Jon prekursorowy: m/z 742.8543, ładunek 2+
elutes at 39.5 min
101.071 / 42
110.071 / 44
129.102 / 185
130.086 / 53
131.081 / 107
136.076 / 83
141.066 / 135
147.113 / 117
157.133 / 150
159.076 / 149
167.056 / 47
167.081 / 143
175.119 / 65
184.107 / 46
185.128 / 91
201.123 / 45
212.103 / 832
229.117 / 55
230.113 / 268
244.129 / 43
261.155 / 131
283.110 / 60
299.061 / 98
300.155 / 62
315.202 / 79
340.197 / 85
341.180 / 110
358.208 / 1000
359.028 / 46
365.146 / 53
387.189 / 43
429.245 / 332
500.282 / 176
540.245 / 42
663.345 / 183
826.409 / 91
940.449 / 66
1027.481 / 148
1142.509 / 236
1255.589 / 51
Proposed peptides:
1) ASALDSNYYAAPNK	very strong
PTMs: none | Formula: C65H97N17O23 | Calculated mass: 1483.6943 Da | Intensity explained: 88% | Cleavages seen: 12 of 13 | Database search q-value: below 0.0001 | Taxon: Drosophila melanogaster | Order not shown by the fragments: A1-S2
Fragment matches: 147.113 -> y(1), 261.155 -> y(2), 358.208 -> y(3), 429.245 -> y(4), 500.282 -> y(5), 663.345 -> y(6), 826.409 -> y(7), 940.449 -> y(8), 1027.481 -> y(9), 1142.509 -> y(10), 1255.589 -> y(11), 159.076 -> b(2), 230.113 -> b(3), 129.102 -> y(1)-H2O, 130.086 -> y(1)-NH3, 244.129 -> y(2)-NH3, 340.197 -> y(3)-H2O, 341.180 -> y(3)-NH3, 141.066 -> b(2)-H2O, 212.103 -> b(3)-H2O, 131.081 -> a(2), 157.133 -> internal-AL-CO, 185.128 -> internal-AL, 201.123 -> internal-LD-CO, 229.117 -> internal-LD, 300.155 -> internal-ALD, 365.146 -> internal-SNY, 387.189 -> internal-SALD, 136.076 -> Y immonium

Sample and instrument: The origin of the sample is Drosophila melanogaster. The peptides come from proteins digested with trypsin. Acquisition details: instrument Q Exactive, fragmentation HCD.